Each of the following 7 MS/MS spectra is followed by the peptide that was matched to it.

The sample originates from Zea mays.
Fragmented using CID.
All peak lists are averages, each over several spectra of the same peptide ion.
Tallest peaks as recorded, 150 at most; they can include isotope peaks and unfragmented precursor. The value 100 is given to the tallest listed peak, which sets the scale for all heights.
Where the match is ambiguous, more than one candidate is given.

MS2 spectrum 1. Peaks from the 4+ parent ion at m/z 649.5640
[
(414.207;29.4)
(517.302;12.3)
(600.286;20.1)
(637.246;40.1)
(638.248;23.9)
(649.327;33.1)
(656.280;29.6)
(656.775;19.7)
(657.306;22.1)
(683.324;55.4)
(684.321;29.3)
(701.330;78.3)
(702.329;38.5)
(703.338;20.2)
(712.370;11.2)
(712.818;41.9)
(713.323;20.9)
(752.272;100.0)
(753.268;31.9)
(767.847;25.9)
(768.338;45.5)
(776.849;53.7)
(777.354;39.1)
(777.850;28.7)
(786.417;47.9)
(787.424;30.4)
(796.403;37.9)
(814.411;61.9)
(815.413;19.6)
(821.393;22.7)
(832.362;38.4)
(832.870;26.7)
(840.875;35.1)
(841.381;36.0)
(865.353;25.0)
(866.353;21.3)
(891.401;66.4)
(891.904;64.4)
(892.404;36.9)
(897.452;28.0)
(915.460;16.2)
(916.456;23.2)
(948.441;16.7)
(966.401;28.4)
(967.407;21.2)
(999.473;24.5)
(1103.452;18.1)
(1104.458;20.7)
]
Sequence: HLYWTLTQQLAHHTIN(deam)GC(cam)NMR
ID confidence: 0.99
Chemical formula: C113H171N35O32S2; Calculated mass: 2594.2271 Da
Assigned peaks: [(414.21, "b3"), (600.29, "b4"), (637.25, "y5"), (638.25, "y5 isotope"), (656.28, "y11++"), (656.78, "y11++ isotope"), (683.32, "b5-H2O"), (684.32, "b5-H2O isotope"), (701.33, "b5"), (702.33, "b5 isotope"), (703.34, "b5 2nd isotope"), (712.82, "y12++"), (713.32, "y12++ isotope"), (752.27, "y6"), (753.27, "y6 isotope"), (767.85, "y13-H2O++"), (768.34, "y13-NH3++"), (776.85, "y13++"), (777.35, "y13++ isotope"), (777.85, "y13++ 2nd isotope"), (786.42, "a6"), (787.42, "a6 isotope"), (796.40, "b6-H2O"), (814.41, "b6"), (815.41, "b6 isotope"), (832.36, "y14-NH3++"), (832.87, "y14-NH3++ isotope"), (840.88, "y14++"), (841.38, "y14++ isotope"), (865.35, "y7"), (866.35, "y7 isotope"), (891.40, "y15++"), (891.90, "y15++ isotope"), (892.40, "y15++ 2nd isotope"), (897.45, "b7-H2O"), (915.46, "b7"), (966.40, "y8"), (967.41, "y8 isotope"), (1103.45, "y9"), (1104.46, "y9 isotope")]

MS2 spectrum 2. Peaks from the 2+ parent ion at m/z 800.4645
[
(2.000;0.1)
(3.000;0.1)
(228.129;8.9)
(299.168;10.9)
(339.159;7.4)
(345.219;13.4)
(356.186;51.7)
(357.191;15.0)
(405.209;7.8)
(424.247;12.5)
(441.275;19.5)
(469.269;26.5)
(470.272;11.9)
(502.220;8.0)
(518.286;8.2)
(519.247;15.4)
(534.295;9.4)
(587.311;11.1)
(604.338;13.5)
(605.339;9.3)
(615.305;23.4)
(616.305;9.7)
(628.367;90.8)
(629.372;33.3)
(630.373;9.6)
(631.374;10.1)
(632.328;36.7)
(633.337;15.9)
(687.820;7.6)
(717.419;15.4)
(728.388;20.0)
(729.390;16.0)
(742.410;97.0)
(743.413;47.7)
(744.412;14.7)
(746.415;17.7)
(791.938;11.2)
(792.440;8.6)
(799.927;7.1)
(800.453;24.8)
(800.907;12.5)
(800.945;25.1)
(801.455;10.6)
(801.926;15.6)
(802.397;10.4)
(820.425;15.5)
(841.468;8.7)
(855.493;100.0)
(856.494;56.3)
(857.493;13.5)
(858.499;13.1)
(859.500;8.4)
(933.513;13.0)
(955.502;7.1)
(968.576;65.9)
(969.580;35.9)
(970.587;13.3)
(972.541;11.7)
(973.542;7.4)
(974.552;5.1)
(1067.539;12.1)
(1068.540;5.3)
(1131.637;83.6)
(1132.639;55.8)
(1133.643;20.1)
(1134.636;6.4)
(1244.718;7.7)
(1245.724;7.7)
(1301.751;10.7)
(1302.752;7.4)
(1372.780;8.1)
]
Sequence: INAGIYLLNPSVLGR
ID confidence: 0.99
Chemical formula: C73H122N20O20; Calculated mass: 1598.9144 Da
Assigned peaks: [(228.13, "b2"), (299.17, "b3"), (339.16, "b4-NH3"), (345.22, "y3"), (356.19, "b4"), (357.19, "b4 isotope"), (405.21, "AGIY internal"), (441.28, "a5"), (469.27, "b5"), (470.27, "b5 isotope"), (604.34, "a6"), (605.34, "a6 isotope"), (615.31, "b6-NH3"), (616.31, "b6-NH3 isotope"), (628.37, "y6"), (629.37, "y6 isotope"), (630.37, "y6 2nd isotope"), (632.33, "b6"), (633.34, "b6 isotope"), (728.39, "b7-NH3"), (729.39, "b7-NH3 isotope"), (742.41, "y7"), (743.41, "y7 isotope"), (744.41, "y7 2nd isotope"), (791.94, "p-NH3++"), (792.44, "p-NH3++ isotope"), (800.45, "p++"), (800.95, "p++ isotope"), (801.46, "p++ 2nd isotope"), (841.47, "b8-NH3"), (855.49, "y8"), (856.49, "y8 isotope"), (857.49, "y8 2nd isotope"), (858.50, "y8 3rd isotope"), (955.50, "b9-NH3"), (968.58, "y9"), (969.58, "y9 isotope"), (970.59, "y9 2nd isotope"), (972.54, "b9"), (973.54, "b9 isotope"), (974.55, "b9 2nd isotope"), (1131.64, "y10"), (1132.64, "y10 isotope"), (1133.64, "y10 2nd isotope"), (1134.64, "y10 3rd isotope"), (1244.72, "y11"), (1245.72, "y11 isotope"), (1301.75, "y12"), (1302.75, "y12 isotope"), (1372.78, "y13")]

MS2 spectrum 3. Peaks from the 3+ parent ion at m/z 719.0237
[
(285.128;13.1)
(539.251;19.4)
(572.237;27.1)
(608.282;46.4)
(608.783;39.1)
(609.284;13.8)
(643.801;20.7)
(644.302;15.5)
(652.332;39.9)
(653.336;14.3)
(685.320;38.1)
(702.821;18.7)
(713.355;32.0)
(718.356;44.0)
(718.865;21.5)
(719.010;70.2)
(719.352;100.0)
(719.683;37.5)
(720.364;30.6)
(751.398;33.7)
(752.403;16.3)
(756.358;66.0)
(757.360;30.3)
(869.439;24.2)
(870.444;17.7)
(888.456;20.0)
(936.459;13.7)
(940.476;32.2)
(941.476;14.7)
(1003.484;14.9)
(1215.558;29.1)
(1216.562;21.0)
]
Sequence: HFTDAIALAPDN(deam)HVLYSNR
ID confidence: 0.99
Chemical formula: C96H143N27O30; Calculated mass: 2154.0494 Da
Assigned peaks: [(285.13, "b2"), (539.25, "y4"), (572.24, "b5"), (608.28, "y10++"), (608.78, "y10++ isotope"), (609.28, "y10++ 2nd isotope"), (643.80, "y11++"), (644.30, "y11++ isotope"), (652.33, "y5"), (653.34, "y5 isotope"), (685.32, "b6"), (702.82, "b13++"), (719.01, "p+++"), (719.35, "p+++ isotope"), (719.68, "p+++ 2nd isotope"), (751.40, "y6"), (752.40, "y6 isotope"), (756.36, "b7"), (757.36, "b7 isotope"), (869.44, "b8"), (870.44, "b8 isotope"), (888.46, "y7"), (940.48, "b9"), (941.48, "b9 isotope"), (1003.48, "y8"), (1215.56, "y10"), (1216.56, "y10 isotope")]

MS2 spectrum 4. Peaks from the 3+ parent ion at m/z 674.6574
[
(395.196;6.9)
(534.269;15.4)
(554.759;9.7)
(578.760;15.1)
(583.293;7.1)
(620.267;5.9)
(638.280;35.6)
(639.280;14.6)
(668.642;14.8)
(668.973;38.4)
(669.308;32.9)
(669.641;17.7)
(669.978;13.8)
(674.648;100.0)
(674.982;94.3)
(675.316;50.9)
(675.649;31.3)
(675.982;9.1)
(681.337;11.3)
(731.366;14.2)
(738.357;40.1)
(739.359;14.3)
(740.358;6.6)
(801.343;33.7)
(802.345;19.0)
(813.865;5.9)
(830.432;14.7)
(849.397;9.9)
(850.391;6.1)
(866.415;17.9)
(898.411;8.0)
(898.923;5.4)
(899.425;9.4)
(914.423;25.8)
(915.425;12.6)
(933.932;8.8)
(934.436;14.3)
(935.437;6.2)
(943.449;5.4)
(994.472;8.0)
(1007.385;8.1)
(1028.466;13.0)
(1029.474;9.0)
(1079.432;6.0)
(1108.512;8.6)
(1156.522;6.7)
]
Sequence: HSGLQDYLNQQGFHVAAH
ID confidence: 0.99
Chemical formula: C89H128N28O27; Calculated mass: 2020.9504 Da
Assigned peaks: [(395.20, "b4"), (534.27, "y5"), (554.76, "y10++"), (578.76, "b10++"), (620.27, "b6-H2O"), (638.28, "b6"), (639.28, "b6 isotope"), (668.64, "p-H2O+++"), (668.97, "p-NH3+++"), (669.31, "p-NH3+++ isotope"), (669.64, "p-NH3+++ 2nd isotope"), (669.98, "p-NH3+++ 3rd isotope"), (674.65, "p+++"), (674.98, "p+++ isotope"), (675.32, "p+++ 2nd isotope"), (675.65, "p+++ 3rd isotope"), (681.34, "y6"), (738.36, "y7"), (739.36, "y7 isotope"), (740.36, "y7 2nd isotope"), (801.34, "b7"), (802.35, "b7 isotope"), (866.42, "y8"), (898.41, "b16++"), (898.92, "b16++ isotope"), (899.43, "y16++"), (914.42, "b8"), (915.43, "b8 isotope"), (933.93, "b17++"), (934.44, "b17++ isotope"), (994.47, "y9"), (1028.47, "b9"), (1029.47, "b9 isotope"), (1108.51, "y10"), (1156.52, "b10")]

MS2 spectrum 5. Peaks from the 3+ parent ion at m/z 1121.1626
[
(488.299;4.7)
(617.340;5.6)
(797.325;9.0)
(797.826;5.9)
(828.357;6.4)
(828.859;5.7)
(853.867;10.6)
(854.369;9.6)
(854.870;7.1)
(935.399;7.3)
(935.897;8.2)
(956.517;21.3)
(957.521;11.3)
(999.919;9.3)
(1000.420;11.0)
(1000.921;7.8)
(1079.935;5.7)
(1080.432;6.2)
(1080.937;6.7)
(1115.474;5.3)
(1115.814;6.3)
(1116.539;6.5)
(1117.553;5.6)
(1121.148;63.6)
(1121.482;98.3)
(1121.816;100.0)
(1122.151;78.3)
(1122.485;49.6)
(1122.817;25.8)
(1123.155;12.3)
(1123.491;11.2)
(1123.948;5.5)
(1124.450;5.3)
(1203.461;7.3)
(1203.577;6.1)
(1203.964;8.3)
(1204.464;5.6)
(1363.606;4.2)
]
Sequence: LGDLMNESHYSC(cam)SVLYEC(cam)SC(cam)PELEELVK
ID confidence: 0.90
Chemical formula: C142H221N35O51S4; Calculated mass: 3360.4659 Da
Assigned peaks: [(488.30, "y4"), (617.34, "y5"), (797.33, "b14++"), (797.83, "b14++ isotope"), (828.36, "y13++"), (828.86, "y13++ isotope"), (853.87, "b15++"), (854.37, "b15++ isotope"), (854.87, "b15++ 2nd isotope"), (935.40, "b16++"), (935.90, "b16++ isotope"), (956.52, "y8"), (957.52, "y8 isotope"), (999.92, "b17++"), (1000.42, "b17++ isotope"), (1000.92, "b17++ 2nd isotope"), (1079.94, "b18++"), (1080.43, "b18++ isotope"), (1080.94, "b18++ 2nd isotope"), (1115.47, "p-NH3+++"), (1115.81, "p-NH3+++ isotope"), (1116.54, "y9"), (1117.55, "y9 isotope"), (1121.15, "p+++"), (1121.48, "p+++ isotope"), (1121.82, "p+++ 2nd isotope"), (1122.15, "p+++ 3rd isotope"), (1203.46, "b20++"), (1203.58, "y10"), (1203.96, "b20++ isotope"), (1204.46, "b20++ 2nd isotope"), (1363.61, "y11")]

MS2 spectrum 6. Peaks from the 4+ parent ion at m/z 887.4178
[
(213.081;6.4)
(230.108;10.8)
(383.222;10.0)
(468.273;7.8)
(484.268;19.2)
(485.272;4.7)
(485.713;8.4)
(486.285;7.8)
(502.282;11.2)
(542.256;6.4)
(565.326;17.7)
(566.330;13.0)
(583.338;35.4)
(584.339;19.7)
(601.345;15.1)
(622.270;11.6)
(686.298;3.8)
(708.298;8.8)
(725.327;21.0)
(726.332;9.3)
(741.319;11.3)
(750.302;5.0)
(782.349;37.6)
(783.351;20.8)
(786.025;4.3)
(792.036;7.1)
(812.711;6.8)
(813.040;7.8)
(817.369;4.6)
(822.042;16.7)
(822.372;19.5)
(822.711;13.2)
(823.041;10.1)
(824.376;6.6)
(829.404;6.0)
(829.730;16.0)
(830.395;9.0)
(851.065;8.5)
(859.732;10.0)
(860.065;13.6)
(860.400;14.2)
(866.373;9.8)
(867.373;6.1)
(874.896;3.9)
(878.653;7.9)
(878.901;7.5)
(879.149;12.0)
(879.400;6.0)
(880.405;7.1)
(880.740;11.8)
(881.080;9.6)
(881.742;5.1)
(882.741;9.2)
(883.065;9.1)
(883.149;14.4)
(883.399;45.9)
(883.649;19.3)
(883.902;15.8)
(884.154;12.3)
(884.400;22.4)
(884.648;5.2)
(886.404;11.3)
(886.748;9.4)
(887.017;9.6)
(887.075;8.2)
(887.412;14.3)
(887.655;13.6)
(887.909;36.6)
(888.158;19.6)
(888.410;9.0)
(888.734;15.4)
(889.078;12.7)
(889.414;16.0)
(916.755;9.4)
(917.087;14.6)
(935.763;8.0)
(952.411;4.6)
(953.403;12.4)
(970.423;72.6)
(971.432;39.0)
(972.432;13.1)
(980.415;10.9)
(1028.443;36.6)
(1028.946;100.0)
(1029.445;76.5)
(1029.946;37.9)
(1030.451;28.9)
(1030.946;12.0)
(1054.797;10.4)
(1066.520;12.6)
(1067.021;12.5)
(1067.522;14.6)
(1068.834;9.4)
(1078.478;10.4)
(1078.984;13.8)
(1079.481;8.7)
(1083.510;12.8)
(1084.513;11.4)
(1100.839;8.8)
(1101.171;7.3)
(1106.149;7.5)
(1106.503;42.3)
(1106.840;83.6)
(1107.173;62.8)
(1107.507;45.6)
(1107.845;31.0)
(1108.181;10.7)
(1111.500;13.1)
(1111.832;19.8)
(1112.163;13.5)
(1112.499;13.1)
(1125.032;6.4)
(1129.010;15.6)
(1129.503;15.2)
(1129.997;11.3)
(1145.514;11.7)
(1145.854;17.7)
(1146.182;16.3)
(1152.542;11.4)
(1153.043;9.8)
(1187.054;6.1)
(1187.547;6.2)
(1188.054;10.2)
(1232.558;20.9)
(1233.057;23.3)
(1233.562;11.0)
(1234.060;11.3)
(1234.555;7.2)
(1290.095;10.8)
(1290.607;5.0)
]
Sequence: ITGLTPGLHGFHLHEFGDTTN(deam)GC(cam)ISTGPHFNPN
ID confidence: 0.90
Chemical formula: C157H228N44O49S; Calculated mass: 3545.6423 Da
Assigned peaks: [(213.08, "y2-NH3"), (230.11, "y2"), (468.27, "b5-H2O"), (485.71, "y9++"), (486.29, "b5"), (542.26, "y10++"), (565.33, "b6-H2O"), (566.33, "b6-H2O isotope"), (583.34, "b6"), (584.34, "b6 isotope"), (622.27, "y11++"), (708.30, "y13++"), (725.33, "y6"), (726.33, "y6 isotope"), (750.30, "y14-NH3++"), (782.35, "y7"), (783.35, "y7 isotope"), (822.04, "b23+++"), (822.37, "b23+++ isotope"), (822.71, "b23+++ 2nd isotope"), (823.04, "b23+++ 3rd isotope"), (859.73, "b24+++"), (860.07, "b24+++ isotope"), (860.40, "b24+++ 2nd isotope"), (866.37, "y8-NH3"), (867.37, "y8-NH3 isotope"), (883.15, "p-NH3++++"), (883.40, "y8"), (887.41, "p++++"), (887.66, "p++++ isotope"), (887.91, "p++++ 2nd isotope"), (888.16, "p++++ 3rd isotope"), (952.41, "y9-H2O"), (953.40, "y9-NH3"), (970.42, "y9"), (971.43, "y9 isotope"), (972.43, "y9 2nd isotope"), (1054.80, "y29+++"), (1066.52, "b20++"), (1067.02, "b20++ isotope"), (1067.52, "b20++ 2nd isotope"), (1083.51, "y10"), (1084.51, "y10 isotope"), (1106.50, "b31+++"), (1106.84, "b31+++ isotope"), (1107.17, "b31+++ 2nd isotope"), (1107.51, "b31+++ 3rd isotope"), (1111.50, "y31+++"), (1111.83, "y31+++ isotope"), (1112.16, "y31+++ 2nd isotope"), (1112.50, "y31+++ 3rd isotope"), (1152.54, "b22++"), (1153.04, "b22++ isotope"), (1232.56, "b23++"), (1233.06, "b23++ isotope"), (1233.56, "b23++ 2nd isotope"), (1234.06, "b23++ 3rd isotope")]

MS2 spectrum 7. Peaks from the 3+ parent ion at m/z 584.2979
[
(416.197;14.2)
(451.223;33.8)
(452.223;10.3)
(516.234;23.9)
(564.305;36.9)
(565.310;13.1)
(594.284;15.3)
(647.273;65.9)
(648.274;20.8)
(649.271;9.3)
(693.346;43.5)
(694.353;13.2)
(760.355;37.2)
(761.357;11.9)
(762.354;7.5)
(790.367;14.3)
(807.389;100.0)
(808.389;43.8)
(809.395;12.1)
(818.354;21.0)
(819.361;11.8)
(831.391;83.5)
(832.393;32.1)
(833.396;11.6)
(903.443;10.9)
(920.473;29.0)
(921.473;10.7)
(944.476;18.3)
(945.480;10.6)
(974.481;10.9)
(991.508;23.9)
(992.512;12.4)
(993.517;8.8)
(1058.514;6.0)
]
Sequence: KSN(deam)GQMLAINEIFER
ID confidence: 0.90
Could also be: KSNGQ(deam)MLAINEIFER (confidence 0.10)
Chemical formula: C75H123N21O25S; Calculated mass: 1749.8720 Da
Assigned peaks for the first candidate: [(416.20, "b8++"), (451.22, "y3"), (452.22, "y3 isotope"), (516.23, "b5"), (564.31, "y4"), (565.31, "y4 isotope"), (594.28, "b11++"), (647.27, "b6"), (648.27, "b6 isotope"), (649.27, "b6 2nd isotope"), (693.35, "y5"), (694.35, "y5 isotope"), (760.36, "b7"), (761.36, "b7 isotope"), (762.35, "b7 2nd isotope"), (790.37, "y6-NH3"), (807.39, "y6"), (808.39, "y6 isotope"), (809.40, "y6 2nd isotope"), (831.39, "b8"), (832.39, "b8 isotope"), (833.40, "b8 2nd isotope"), (903.44, "y7-NH3"), (920.47, "y7"), (921.47, "y7 isotope"), (944.48, "b9"), (945.48, "b9 isotope"), (974.48, "y8-NH3"), (991.51, "y8"), (992.51, "y8 isotope"), (993.52, "y8 2nd isotope"), (1058.51, "b10")]